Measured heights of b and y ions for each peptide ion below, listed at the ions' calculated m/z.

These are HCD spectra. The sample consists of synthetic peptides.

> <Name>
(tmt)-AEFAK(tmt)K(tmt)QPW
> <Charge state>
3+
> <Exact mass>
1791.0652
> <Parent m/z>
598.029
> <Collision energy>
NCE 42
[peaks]
205.097	2600 (y1)
301.207	4899 (b1)
302.150	9999 (y2)
430.250	9501 (b2)
503.310	2800 (b5 2+)
572.866	900 (y5 2+)
577.318	5200 (b3)
608.384	1100 (y6 2+)
648.355	5200 (b4)
681.919	2199 (y7 2+)
745.969	600 (b7 2+)
746.440	1400 (y8 2+)
787.466	3000 (y4)
794.495	500 (b8 2+)
1005.613	1400 (b5)

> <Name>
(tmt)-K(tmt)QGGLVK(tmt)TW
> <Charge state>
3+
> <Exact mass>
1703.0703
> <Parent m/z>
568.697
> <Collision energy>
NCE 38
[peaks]
205.097	2199 (y1)
294.218	6201 (b1 2+)
306.145	2900 (y2)
358.247	5097 (b2 2+)
386.758	3300 (b3 2+)
415.268	6899 (b4 2+)
471.810	9999 (b5 2+)
521.345	7099 (b6 2+)
587.428	1700 (b1)
663.403	4799 (y3)
699.974	400 (b7 2+)
715.487	600 (b2)
762.471	2199 (y4)
772.508	300 (b3)
829.530	1000 (b4)
875.555	600 (y5)
932.577	800 (y6)
942.614	2300 (b5)
989.598	1800 (y7)
1041.682	1899 (b6)
1117.657	1600 (y8)

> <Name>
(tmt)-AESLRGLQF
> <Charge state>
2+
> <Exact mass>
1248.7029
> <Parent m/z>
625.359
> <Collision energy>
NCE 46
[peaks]
166.086	1800 (y1)
294.145	700 (y2)
301.207	2900 (b1)
393.737	1600 (b5 2+)
422.248	800 (b6 2+)
430.250	5297 (b2)
475.259	100 (y8 2+)
478.790	400 (b7 2+)
517.282	9999 (b3)
542.819	300 (b8 2+)
620.352	700 (y5)
630.366	3899 (b4)
733.436	500 (y6)
820.468	1800 (y7)
949.510	1000 (y8)

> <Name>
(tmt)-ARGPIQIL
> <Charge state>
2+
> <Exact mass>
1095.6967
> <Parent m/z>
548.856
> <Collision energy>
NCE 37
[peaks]
132.102	700 (y1)
245.186	800 (y2)
301.207	200 (b1)
306.195	200 (b4 2+)
362.737	800 (b5 2+)
373.245	100 (y3)
426.766	9999 (b6 2+)
457.308	400 (b2)
483.308	2099 (b7 2+)
514.330	200 (b3)
640.403	100 (y6)
724.467	600 (b5)
852.525	1200 (b6)

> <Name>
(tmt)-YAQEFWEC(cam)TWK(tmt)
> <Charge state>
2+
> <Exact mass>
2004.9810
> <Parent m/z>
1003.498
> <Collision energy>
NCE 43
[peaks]
376.276	6498 (y1)
393.234	9999 (b1)
464.271	6801 (b2)
562.355	3300 (y2)
592.329	6000 (b3)
663.403	1300 (y3)
721.372	6801 (b4)
823.433	1300 (y4)
868.440	2700 (b5)
952.476	700 (y5)
1054.520	700 (b6)
1138.555	400 (y6)
1183.562	600 (b7)
1285.624	200 (y7)
1343.593	100 (b8)

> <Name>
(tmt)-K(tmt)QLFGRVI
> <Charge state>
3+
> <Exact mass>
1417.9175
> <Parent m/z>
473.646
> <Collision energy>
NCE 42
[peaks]
132.102	2400 (y1)
231.170	3300 (y2)
294.218	2900 (b1 2+)
358.247	9198 (b2 2+)
414.789	9999 (b3 2+)
416.756	400 (y7 2+)
444.293	2600 (y4)
488.323	5200 (b4 2+)
516.834	7299 (b5 2+)
587.428	1100 (b1)
591.361	4799 (y5)
704.445	2500 (y6)
832.504	3200 (y7)
1032.661	900 (b5)

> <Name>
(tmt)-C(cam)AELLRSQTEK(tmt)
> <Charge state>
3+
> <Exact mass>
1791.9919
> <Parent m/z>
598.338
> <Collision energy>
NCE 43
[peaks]
253.163	1500 (y2 2+)
376.276	6000 (y1)
390.201	3401 (b1)
461.238	3000 (b2)
486.779	1000 (b6 2+)
489.283	300 (y6 2+)
505.318	2500 (y2)
530.295	200 (b7 2+)
545.825	300 (y7 2+)
590.281	9999 (b3)
602.367	1000 (y8 2+)
606.366	3000 (y3)
666.888	300 (y9 2+)
702.406	900 (y10 2+)
703.365	5698 (b4)
709.369	500 (b10 2+)
734.425	800 (y4)
816.449	1800 (b5)
821.457	2199 (y5)

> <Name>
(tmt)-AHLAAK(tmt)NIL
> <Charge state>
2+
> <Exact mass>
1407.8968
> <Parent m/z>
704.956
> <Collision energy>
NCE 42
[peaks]
301.207	8500 (b1)
438.266	9999 (b2)
525.845	1899 (b6 2+)
551.350	5898 (b3)
554.856	400 (y8 2+)
582.866	4399 (b7 2+)
622.387	5000 (b4)
639.408	800 (b8 2+)
693.424	1999 (b5)
716.487	1999 (y4)
787.524	2199 (y5)
858.561	4099 (y6)
971.645	1899 (y7)
1108.704	1200 (y8)

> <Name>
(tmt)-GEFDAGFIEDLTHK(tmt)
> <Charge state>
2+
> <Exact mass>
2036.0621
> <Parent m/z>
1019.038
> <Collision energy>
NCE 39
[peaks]
287.192	1000 (b1)
376.276	6601 (y1)
416.234	3401 (b2)
513.335	6098 (y2)
563.303	1100 (b3)
614.382	3000 (y3)
678.330	9999 (b4)
727.466	3200 (y4)
749.367	1600 (b5)
806.388	3100 (b6)
842.493	1200 (y5)
953.457	3798 (b7)
971.536	1200 (y6)
1066.541	1500 (b8)
1084.620	700 (y7)
1195.583	900 (b9)
1231.688	400 (y8)
1288.710	600 (y9)
1310.610	3798 (b10)
1359.747	1500 (y10)
1423.694	1000 (b11)
1524.742	400 (b12)

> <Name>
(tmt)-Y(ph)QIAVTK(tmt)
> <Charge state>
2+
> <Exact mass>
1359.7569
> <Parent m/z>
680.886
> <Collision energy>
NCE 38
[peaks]
376.276	7099 (y1)
473.200	6699 (b1)
477.323	9999 (y2)
576.392	5000 (y3)
601.258	7900 (b2)
647.429	7900 (y4)
714.343	4699 (b3)
760.513	2300 (y5)
785.380	5497 (b4)
884.448	3300 (b5)
888.572	1400 (y6)
985.496	400 (b6)

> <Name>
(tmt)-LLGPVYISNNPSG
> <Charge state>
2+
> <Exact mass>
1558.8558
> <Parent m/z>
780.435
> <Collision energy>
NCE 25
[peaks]
260.124	9999 (y3)
374.167	1500 (y4)
456.338	800 (b2)
488.210	400 (y5)
513.360	400 (b3)
575.242	1100 (y6)
709.481	2900 (b5)
872.544	3501 (b6)
985.628	4099 (b7)
1072.660	900 (b8)
1186.703	1300 (b9)
1300.746	4399 (b10)

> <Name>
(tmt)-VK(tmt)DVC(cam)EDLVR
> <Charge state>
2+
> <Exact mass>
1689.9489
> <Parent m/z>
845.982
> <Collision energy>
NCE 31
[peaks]
175.119	4199 (y1)
329.239	800 (b1)
387.271	9999 (y3)
502.298	2700 (y4)
652.850	1400 (b7 2+)
686.497	800 (b2)
709.392	3601 (b8 2+)
758.926	1000 (b9 2+)
801.523	6801 (b3)
890.440	7499 (y7)
1005.467	900 (y8)
1189.665	1300 (b6)
1304.692	8398 (b7)
1362.725	1000 (y9)

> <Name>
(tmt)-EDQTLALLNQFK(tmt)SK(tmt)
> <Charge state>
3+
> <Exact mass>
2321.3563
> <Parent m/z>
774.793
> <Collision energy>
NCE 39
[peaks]
359.213	3300 (b1)
376.276	3100 (y1)
410.786	1300 (y3 2+)
463.308	4899 (y2)
474.240	9999 (b2)
484.321	1899 (y4 2+)
548.350	2099 (y5 2+)
602.298	3100 (b3)
605.371	3000 (y6 2+)
661.913	2500 (y7 2+)
703.346	5497 (b4)
718.456	1899 (y8 2+)
753.974	1800 (y9 2+)
810.516	1899 (y10 2+)
816.430	4699 (b5)
820.566	2300 (y3)
861.040	700 (y11 2+)
887.467	7797 (b6)
925.069	1500 (y12 2+)
930.535	1200 (b12 2+)
967.634	2099 (y4)
974.051	500 (b13 2+)
982.583	1000 (y13 2+)
1000.551	3798 (b7)
1095.693	800 (y5)
1113.635	1200 (b8)
1209.736	1899 (y6)
1227.678	600 (b9)
1322.820	900 (y7)
1355.737	200 (b10)
1435.904	400 (y8)